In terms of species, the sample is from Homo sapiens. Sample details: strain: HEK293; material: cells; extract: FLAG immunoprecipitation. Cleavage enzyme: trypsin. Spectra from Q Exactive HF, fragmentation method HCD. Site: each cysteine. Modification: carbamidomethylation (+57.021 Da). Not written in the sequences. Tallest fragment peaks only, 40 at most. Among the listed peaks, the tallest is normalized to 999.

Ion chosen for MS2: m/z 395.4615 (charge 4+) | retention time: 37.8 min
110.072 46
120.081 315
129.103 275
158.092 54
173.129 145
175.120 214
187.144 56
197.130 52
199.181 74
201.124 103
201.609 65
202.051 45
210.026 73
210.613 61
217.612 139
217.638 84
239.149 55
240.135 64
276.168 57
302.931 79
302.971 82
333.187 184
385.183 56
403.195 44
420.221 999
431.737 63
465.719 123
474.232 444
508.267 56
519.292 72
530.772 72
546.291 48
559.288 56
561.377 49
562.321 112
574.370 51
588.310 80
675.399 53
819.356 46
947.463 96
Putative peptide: KQKEGNFDIVSGTR
Confidence in the match: highly likely
Alternative assignments: none in contention
PTMs: none; Mass error: +0.5 ppm; Explained intensity: 60%; Neutral mass: 1577.817 Da; Order taken from the database: K1-D8
Fragment matches: {"420.22": "y_4", "474.23": "b_8++", "120.08": "imm F", "175.12": "y_1", "333.19": "y_3", "465.72": "b_8-NH3++", "947.46": "b_8", "530.77": "b_9++", "519.29": "y_5", "201.61": "y_4-H2O++", "240.14": "b_2-NH3", "210.61": "y_4++", "276.17": "y_2", "239.15": "b_2-H2O", "158.09": "y_1-NH3", "403.20": "y_4-NH3"}